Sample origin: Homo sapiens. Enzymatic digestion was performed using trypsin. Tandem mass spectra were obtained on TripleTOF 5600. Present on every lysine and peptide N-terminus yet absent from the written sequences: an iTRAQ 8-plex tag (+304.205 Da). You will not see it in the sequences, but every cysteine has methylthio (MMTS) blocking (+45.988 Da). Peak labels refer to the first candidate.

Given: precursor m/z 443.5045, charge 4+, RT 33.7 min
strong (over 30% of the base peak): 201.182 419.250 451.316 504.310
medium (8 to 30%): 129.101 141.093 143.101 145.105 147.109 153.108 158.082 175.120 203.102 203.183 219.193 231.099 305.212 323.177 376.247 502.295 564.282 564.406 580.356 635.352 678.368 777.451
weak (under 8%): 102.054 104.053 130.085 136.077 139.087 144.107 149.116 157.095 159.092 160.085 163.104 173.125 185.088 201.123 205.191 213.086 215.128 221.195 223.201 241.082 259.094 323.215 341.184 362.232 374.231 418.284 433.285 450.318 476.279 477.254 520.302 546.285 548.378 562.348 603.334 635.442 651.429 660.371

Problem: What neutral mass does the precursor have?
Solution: (m/z − 1.00728) × 4 = 1769.989 Da.

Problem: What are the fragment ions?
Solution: 102.054 = imm E | 305.212 = tag ion | 374.231 = y4-NH3++ | 419.250 = b1 | 451.316 = y1 | 502.295 = b2-H2O | 520.302 = b2 | 564.406 = y2 | 603.334 = b3-H2O | 635.442 = y3 | 660.371 = b4-H2O | 678.368 = b4 | 777.451 = b5

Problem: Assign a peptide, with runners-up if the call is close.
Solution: NTTGVTEEALK
Estimated probability: 0.99

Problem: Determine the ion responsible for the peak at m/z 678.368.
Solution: The peak at m/z 678.368 comes from b4, that is, the first 4 residues (NTTG), charge 1+.

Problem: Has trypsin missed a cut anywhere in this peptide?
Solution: Zero.

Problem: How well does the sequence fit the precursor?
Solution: The error is -5.4 ppm relative to the theoretical m/z of 443.5069.

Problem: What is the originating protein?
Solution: Spectrin alpha chain, non-erythrocytic 1 (SPTAN1, Q13813), residues 2316 to 2326.